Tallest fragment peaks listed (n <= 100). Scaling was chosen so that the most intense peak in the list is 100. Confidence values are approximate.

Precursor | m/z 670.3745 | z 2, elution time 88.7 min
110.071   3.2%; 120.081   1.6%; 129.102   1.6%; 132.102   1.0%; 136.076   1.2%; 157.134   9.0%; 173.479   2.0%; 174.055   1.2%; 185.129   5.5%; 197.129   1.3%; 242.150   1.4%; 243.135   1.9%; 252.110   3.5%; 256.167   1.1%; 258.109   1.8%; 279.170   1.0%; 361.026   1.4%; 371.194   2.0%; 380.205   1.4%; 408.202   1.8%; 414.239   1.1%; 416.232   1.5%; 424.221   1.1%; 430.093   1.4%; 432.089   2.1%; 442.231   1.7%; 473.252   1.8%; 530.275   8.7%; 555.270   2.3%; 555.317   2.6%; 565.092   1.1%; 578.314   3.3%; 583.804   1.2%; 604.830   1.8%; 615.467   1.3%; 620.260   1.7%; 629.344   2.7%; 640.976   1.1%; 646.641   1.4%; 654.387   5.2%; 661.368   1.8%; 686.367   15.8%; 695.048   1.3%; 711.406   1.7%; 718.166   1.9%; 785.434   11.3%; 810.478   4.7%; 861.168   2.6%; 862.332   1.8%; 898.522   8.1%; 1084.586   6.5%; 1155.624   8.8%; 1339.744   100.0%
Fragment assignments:
- 1339.744: prec
- 686.367: y7
- 785.434: y8
- 157.134: a2
- 1155.624: y12
- 530.275: y5
- 898.522: y9
- 1084.586: y11
- 185.129: b2
- 654.387: b7
- 810.478: b9
- 252.110: int(GGH)
- 578.314: y12^2
- 110.071: H immonium
- 629.344: y6
- 555.317: b6
- 371.194: int(LAGE)
- 243.135: int(EL)
- 473.252: y4
- 661.368: prec-H2O^2
- 604.830: b13^2
- 258.109: int(AGE)
- 711.406: b8
- 442.231: b5
- 120.081: F immonium
- 416.232: y3
- 242.150: int(LAG)
- 256.167: b3
- 414.239: a5
- 424.221: b5-H2O
- 279.170: y2
- 132.102: y1
Sequence: ALAGELVGVGGHFL (0.99)
Molecular formula: C62H98N16O17
Calculated mass: 1338.7296 Da
Precursor error: +3.6 ppm
Share of listed intensity explained: 87%
Protein match: Solute carrier family 22 member 17 (SLC22A17, Q8WUG5)
Protein's organism: Homo sapiens
Order taken from the database: A1-L2, G4-E5

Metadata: organism=Homo sapiens. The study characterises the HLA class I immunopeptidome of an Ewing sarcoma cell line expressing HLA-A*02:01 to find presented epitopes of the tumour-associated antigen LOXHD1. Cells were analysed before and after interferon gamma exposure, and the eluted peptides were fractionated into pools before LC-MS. The sample: run type: fraction series; strain: SK-N-MC expressing HLA-A*02:01; material: cells; health: Ewing sarcoma; treatment: untreated; extract: HLA class I peptides (bb7.2 immunoprecipitation); fraction: 6. Which protease was used? None; the peptides were measured undigested. Note that the instrument was Orbitrap Fusion.